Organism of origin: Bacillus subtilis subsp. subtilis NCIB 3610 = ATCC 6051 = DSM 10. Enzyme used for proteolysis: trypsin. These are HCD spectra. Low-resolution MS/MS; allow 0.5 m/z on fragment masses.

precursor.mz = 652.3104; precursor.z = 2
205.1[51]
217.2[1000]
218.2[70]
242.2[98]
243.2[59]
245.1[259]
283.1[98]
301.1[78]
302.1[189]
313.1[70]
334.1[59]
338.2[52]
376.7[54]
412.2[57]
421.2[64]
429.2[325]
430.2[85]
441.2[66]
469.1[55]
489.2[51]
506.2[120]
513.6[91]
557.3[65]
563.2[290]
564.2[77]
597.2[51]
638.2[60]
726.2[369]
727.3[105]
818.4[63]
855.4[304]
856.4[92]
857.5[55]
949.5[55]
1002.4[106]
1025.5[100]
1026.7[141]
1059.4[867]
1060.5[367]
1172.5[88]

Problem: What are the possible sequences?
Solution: {"MIGFEYGPAYR": 0.99}

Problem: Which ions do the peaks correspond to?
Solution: 338.2: y2 | 506.2: y4 | 563.2: y5 | 726.2: y6 | 855.4: y7 | 1002.4: y8 | 1059.4: y9 | 1172.5: y10 | 245.1: b2 | 302.1: b3 | 489.2: y4-NH3 | 217.2: a2 | 421.2: a4 | 564.2: y5 iso1 | 727.3: y6 iso1 | 856.4: y7 iso1 | 1060.5: y9 iso1

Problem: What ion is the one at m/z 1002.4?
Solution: The m/z 1002.4 peak is y8, meaning the last 8 residues (FEYGPAYR), charge 1+.

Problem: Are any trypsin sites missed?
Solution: None.